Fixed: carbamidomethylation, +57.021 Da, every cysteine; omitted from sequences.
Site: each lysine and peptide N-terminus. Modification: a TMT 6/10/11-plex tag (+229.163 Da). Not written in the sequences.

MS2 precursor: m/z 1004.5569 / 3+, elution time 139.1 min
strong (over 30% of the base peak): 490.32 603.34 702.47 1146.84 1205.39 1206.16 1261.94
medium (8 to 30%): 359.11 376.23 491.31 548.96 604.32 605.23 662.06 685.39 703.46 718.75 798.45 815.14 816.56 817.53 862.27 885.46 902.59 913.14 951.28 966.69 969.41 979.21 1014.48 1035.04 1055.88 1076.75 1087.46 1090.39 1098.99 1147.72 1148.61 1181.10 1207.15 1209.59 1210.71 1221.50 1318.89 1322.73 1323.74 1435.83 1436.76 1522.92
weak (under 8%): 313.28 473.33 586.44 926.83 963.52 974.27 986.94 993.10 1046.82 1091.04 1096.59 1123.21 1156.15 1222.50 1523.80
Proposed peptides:
#1 EPQTPTNVIILSEAEEESLVLNK, probability 99%
Modified residues: only the fixed ones
Elemental formula: C127[13C]8H225N29[15N]2O45
Theoretical neutral mass: 3010.6480 Da
Bond coverage: 15 of 22
Observed mass: 3010.649 Da
Residues whose order the peaks leave open: P2-T4, P5-V8, E13-A14
Ion assignments: b1 359.11; y1 376.23; y2-NH3 473.33; y2 490.32; y2+i 491.31; b8^2 548.96; y3-NH3 586.44; y3 603.34; y3+i 604.32; b4 685.39; y4 702.47; y4+i 703.46; b11^2 718.75; y5-NH3 798.45; b14^2 862.27; y6 902.59; b15^2 926.83; b8 1096.59; b18^2 1098.99; b19-H2O^2 1146.84; b20^2 1205.39; b9 1209.59; b21^2 1261.94; b22^2 or y22-NH3^2 1318.89; b10 1322.73; b10+i 1323.74; b11 1435.83; b11+i 1436.76; b12 1522.92; b12+i 1523.80

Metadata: Sample: Homo sapiens. The digest was prepared with trypsin. Measured on Orbitrap Fusion Lumos (CID). Fragment masses are of low resolution, good to about 0.5 m/z.